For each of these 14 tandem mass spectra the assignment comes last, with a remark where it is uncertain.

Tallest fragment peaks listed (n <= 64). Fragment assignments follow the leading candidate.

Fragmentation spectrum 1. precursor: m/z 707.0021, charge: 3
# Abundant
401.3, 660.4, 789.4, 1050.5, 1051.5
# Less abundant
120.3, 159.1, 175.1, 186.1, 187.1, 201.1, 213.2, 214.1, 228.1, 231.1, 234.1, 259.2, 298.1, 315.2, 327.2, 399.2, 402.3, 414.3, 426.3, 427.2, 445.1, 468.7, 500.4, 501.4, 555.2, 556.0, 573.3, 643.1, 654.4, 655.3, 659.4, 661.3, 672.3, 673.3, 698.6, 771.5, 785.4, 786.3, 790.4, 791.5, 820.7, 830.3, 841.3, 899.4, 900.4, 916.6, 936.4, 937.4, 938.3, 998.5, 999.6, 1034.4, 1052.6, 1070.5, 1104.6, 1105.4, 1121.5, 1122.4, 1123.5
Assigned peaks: no assignments
Best match: unassigned

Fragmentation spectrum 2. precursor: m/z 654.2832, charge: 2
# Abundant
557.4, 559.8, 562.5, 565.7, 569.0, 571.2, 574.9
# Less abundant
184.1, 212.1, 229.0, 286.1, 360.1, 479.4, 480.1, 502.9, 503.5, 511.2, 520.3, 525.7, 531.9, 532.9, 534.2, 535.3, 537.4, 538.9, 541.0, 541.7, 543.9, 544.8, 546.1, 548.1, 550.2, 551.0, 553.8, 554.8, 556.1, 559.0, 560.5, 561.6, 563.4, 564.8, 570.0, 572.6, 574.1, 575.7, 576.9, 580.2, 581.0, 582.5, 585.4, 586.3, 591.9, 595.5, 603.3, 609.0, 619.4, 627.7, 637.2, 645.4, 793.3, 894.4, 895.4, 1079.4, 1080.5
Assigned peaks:
360.1 → y3
520.3 → y4
619.4 → y5
793.3 → y6
894.4 → y7
1079.4 → y9
229.0 → b2
286.1 → b3
212.1 → b2-NH3
645.4 → precursor-H2O^2
895.4 → y7+i
1080.5 → y9+i
Best match: NNGQTC[+71.0371]VC[+57.0215]ANR - possible

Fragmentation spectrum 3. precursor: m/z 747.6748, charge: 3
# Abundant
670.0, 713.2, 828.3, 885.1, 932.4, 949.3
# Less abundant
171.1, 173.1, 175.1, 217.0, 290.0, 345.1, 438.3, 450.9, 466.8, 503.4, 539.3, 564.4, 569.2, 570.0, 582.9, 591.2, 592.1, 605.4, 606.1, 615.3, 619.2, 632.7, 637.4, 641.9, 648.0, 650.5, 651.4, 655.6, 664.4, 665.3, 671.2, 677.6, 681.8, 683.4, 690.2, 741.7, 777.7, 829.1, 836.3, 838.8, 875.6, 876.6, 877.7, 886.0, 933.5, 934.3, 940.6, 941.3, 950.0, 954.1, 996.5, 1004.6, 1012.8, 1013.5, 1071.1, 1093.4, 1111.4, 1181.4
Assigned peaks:
175.1 → y1
503.4 → y4
650.5 → y5
875.6 → y7
438.3 → y7^2
932.4 → y8
466.8 → y8^2
641.9 → y11^2
677.6 → y12^2
713.2 → y13^2
777.7 → y14^2
828.3 → y15^2
885.1 → y16^2
949.3 → y17^2
217.0 → b2
345.1 → b3
1181.4 → b11
591.2 → b11^2
655.6 → b12^2
651.4 → y5+i
933.5 → y8+i
Best match: TDQQNTEAAEAQGPQFSLQR plus a sodium ion in place of a proton (+21.982 Da), site not determined - probable

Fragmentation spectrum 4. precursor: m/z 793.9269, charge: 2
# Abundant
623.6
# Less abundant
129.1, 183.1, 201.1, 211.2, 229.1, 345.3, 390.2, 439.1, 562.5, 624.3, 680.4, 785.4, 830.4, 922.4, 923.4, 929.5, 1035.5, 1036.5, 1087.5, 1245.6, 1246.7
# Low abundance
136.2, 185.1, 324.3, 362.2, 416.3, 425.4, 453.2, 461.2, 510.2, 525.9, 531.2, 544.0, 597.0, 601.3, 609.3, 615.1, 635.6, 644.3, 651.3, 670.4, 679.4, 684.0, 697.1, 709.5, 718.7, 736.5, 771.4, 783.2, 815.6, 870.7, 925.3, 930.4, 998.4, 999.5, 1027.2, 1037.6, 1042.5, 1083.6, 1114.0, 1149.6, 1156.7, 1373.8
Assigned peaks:
362.2 → y3
461.2 → y4
562.5 → y5
922.4 → y8
1035.5 → y9
1245.6 → y11
623.6 → y11^2
229.1 → b2
129.1 → y1-H2O
211.2 → b2-H2O
324.3 → b3-H2O
201.1 → a2
923.4 → y8+i
Best match: DLLPLIEGC[+71.0371]TVNTK - likely

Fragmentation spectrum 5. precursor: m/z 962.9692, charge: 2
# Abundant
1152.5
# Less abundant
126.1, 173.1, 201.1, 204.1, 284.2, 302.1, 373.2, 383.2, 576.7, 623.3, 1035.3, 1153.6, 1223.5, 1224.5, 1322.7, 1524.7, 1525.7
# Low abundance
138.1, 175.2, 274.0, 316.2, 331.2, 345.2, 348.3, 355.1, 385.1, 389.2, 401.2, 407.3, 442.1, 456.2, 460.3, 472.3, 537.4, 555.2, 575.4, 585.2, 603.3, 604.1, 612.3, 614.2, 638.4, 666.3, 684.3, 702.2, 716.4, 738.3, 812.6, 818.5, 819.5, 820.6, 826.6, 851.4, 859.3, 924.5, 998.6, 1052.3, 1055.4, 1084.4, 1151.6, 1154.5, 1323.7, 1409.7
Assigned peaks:
175.2 → y1
407.3 → y3
623.3 → y5
738.3 → y6
851.4 → y7
998.6 → y8
1055.4 → y9
1152.5 → y10
576.7 → y10^2
1223.5 → y11
612.3 → y11^2
1322.7 → y12
1409.7 → y13
1524.7 → y14
812.6 → y15^2
201.1 → b2
302.1 → b3
401.2 → b4
603.3 → b6
389.2 → y3-H2O
284.2 → b3-H2O
383.2 → b4-H2O
585.2 → b6-H2O
684.3 → b7-H2O
173.1 → a2
274.0 → a3
373.2 → a4
575.4 → a6
1153.6 → y10+i
1224.5 → y11+i
1323.7 → y12+i
1525.7 → y14+i
Best match: SITVN[+0.9840]SVAPGFIDTDMTR - confident
Mass error: -0.5 ppm
Cleavages seen: 14 of 17
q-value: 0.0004

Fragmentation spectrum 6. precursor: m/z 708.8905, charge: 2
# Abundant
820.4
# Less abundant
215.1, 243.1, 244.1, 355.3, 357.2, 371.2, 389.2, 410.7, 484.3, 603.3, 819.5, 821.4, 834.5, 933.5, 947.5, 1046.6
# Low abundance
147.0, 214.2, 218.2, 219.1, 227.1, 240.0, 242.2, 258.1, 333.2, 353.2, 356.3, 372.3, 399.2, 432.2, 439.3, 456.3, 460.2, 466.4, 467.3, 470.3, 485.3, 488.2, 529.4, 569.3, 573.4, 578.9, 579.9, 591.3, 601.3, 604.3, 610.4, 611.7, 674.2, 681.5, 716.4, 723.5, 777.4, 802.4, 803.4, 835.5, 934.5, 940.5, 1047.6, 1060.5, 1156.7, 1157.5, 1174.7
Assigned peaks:
147.0 → y1
218.2 → y2
333.2 → y3
432.2 → y4
723.5 → y6
820.4 → y7
410.7 → y7^2
933.5 → y8
1046.6 → y9
1174.7 → y10
243.1 → b2
371.2 → b3
484.3 → b4
802.4 → y7-H2O
1156.7 → y10-H2O
353.2 → b3-H2O
466.4 → b4-H2O
215.1 → a2
456.3 → a4
569.3 → a5
372.3 → b3+i
485.3 → b4+i
821.4 → y7+i
934.5 → y8+i
1047.6 → y9+i
Best match: IEQLLPYQVN[+0.9840]AK - probable
Mass error: +0.3 ppm
Cleavages seen: 9 of 11
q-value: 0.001

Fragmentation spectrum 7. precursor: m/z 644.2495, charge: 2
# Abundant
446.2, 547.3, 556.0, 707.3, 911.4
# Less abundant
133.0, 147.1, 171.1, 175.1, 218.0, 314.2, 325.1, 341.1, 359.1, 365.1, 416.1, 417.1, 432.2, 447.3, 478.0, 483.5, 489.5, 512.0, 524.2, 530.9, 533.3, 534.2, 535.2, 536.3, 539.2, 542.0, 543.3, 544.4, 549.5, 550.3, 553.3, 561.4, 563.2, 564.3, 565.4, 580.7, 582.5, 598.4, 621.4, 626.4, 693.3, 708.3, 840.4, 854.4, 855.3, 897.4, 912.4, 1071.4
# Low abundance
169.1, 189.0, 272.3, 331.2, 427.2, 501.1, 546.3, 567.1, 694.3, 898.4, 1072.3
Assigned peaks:
175.1 → y1
446.2 → y3
547.3 → y4
707.3 → y5
854.4 → y6
911.4 → y7
1071.4 → y8
536.3 → y8^2
331.2 → y2-H2O
359.1 → b3-H2O
416.1 → b4-H2O
563.2 → b5-H2O
189.0 → a2
417.1 → b4-H2O+i
447.3 → y3+i
708.3 → y5+i
855.3 → y6+i
912.4 → y7+i
1072.3 → y8+i
Best match: ESC[+57.0215]GFC[+57.0215]TPC[+71.0371]R - likely

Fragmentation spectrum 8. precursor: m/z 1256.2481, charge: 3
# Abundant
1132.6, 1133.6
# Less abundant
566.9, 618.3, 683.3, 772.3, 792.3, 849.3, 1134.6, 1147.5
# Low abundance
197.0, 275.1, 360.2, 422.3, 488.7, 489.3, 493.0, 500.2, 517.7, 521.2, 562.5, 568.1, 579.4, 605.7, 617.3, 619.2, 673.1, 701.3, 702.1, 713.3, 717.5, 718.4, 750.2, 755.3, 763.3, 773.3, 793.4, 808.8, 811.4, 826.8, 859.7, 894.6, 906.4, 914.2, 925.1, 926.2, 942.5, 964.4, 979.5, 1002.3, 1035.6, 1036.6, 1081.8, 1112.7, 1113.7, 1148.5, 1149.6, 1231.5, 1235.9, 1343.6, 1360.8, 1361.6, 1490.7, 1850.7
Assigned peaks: no assignments
Best match: no reliable match

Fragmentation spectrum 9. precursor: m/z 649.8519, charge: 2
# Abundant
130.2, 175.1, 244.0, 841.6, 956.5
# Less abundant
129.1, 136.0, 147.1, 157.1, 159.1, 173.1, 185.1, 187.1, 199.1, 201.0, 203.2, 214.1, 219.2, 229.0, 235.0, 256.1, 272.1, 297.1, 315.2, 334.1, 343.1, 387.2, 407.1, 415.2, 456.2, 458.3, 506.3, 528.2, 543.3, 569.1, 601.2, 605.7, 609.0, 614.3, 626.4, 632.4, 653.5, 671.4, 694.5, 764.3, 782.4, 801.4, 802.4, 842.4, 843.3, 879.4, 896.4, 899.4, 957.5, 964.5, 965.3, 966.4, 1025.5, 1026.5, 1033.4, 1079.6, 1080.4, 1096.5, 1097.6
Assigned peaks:
147.1 → y1
456.2 → y4
543.3 → y5
671.4 → y6
841.6 → y8
956.5 → y9
614.3 → y12^2
187.1 → b2
244.0 → b3
343.1 → b4
458.3 → b5
129.1 → y1-H2O
159.1 → a2
957.5 → y9+i
Best match: AN[+0.9840]GVDGLQSPIVK - confident
Mass error: +1.1 ppm
Cleavages seen: 9 of 12
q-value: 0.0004

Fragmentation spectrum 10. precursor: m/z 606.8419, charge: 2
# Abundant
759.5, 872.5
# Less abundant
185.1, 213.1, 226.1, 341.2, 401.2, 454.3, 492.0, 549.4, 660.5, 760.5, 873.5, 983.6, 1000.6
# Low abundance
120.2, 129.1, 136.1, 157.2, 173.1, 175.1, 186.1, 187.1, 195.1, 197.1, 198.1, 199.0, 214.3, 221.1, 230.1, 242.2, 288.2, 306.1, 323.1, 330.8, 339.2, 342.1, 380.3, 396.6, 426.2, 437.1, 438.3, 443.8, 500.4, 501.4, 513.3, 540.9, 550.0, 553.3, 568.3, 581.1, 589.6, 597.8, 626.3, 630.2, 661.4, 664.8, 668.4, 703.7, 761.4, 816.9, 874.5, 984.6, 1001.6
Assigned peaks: no assignments
Best match: unassigned

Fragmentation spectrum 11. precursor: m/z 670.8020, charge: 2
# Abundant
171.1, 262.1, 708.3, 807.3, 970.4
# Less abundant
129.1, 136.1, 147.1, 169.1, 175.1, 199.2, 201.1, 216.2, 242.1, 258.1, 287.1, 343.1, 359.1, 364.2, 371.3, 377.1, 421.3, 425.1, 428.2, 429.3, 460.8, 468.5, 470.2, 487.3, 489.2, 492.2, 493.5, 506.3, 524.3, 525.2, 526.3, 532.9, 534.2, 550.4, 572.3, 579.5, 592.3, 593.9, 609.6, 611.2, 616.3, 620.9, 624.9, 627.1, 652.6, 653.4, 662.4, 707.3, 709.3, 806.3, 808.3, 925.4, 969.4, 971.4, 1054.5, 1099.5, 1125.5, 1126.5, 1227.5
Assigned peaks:
175.1 → y1
262.1 → y2
377.1 → y3
492.2 → y4
708.3 → y6
807.3 → y7
970.4 → y8
1099.5 → y9
550.4 → y9^2
1227.5 → y11
171.1 → b2
242.1 → b3
371.3 → b4
534.2 → b5
359.1 → y3-H2O
343.1 → a4
506.3 → a5
136.1 → immonium Y
709.3 → y6+i
808.3 → y7+i
971.4 → y8+i
Best match: LGAEYVSEDN[+0.9840]SR - confident
Mass error: +0.2 ppm
Cleavages seen: 10 of 11
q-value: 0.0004

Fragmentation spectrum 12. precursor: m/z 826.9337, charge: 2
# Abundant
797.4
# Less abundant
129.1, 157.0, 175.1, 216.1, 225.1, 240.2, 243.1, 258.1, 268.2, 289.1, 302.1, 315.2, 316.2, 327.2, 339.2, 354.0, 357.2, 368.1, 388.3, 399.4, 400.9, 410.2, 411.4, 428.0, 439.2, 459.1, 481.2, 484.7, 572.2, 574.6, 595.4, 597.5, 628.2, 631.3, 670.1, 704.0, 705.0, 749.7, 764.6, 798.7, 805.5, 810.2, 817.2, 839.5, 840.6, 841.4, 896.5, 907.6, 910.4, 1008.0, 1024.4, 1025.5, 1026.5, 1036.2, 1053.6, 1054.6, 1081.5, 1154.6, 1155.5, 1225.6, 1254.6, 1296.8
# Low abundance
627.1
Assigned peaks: no assignments
Best match: no reliable match

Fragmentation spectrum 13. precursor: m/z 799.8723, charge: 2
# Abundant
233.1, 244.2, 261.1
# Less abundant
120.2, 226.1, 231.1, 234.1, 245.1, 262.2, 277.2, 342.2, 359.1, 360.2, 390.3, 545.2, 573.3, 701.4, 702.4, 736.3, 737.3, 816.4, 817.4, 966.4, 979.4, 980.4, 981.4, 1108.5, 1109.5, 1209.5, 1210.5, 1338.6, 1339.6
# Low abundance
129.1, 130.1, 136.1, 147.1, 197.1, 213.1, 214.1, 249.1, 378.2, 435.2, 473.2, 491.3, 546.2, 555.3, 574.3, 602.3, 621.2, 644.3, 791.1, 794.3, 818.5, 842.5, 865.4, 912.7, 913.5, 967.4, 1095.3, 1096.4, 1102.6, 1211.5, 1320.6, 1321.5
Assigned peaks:
147.1 → y1
244.2 → y2
359.1 → y3
545.2 → y4
644.3 → y5
701.4 → y6
816.4 → y7
979.4 → y8
1108.5 → y9
1209.5 → y10
1338.6 → y11
261.1 → b2
390.3 → b3
491.3 → b4
129.1 → y1-H2O
226.1 → y2-H2O
1320.6 → y11-H2O
1321.5 → y11-NH3
473.2 → b4-H2O
602.3 → b5-H2O
233.1 → a2
342.2 → y3-NH3 or y6-H2O^2
791.1 → precursor-H2O^2
120.2 → immonium F
136.1 → immonium Y
702.4 → y6+i
817.4 → y7+i
1109.5 → y9+i
Best match: LFETEYN[+0.9840]GVWDPK - confident
Mass error: +0.0 ppm
Cleavages seen: 11 of 12
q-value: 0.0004

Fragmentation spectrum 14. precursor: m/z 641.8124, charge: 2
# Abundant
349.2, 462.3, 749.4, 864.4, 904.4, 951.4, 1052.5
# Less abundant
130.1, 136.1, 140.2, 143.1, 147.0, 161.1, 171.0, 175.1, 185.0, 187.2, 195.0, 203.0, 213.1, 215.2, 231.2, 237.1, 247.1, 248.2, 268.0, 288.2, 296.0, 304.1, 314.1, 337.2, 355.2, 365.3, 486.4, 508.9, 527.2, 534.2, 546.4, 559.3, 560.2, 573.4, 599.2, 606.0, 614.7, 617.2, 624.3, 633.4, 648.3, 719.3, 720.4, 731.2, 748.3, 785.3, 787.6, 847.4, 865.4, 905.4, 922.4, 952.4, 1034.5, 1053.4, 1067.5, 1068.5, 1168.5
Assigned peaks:
147.0 → y1
248.2 → y2
349.2 → y3
462.3 → y4
648.3 → y5
749.4 → y6
864.4 → y7
951.4 → y8
1052.5 → y9
534.2 → b5
130.1 → y1-NH3
847.4 → y7-NH3
1034.5 → y9-H2O
213.1 → b2-H2O
314.1 → b3-H2O
617.2 → b6-H2O
203.0 → a2
304.1 → a3
231.2 → b2 or y2-NH3
865.4 → y7+i
952.4 → y8+i
1053.4 → y9+i
Best match: E[+14.0157]STSDTWITTK - probable
Mass error: +1.1 ppm
Cleavages seen: 9 of 10
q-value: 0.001

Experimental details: The protease used was trypsin. Which instrument and fragmentation? Orbitrap Fusion and HCD. Low-resolution MS/MS; allow 0.5 m/z on fragment masses.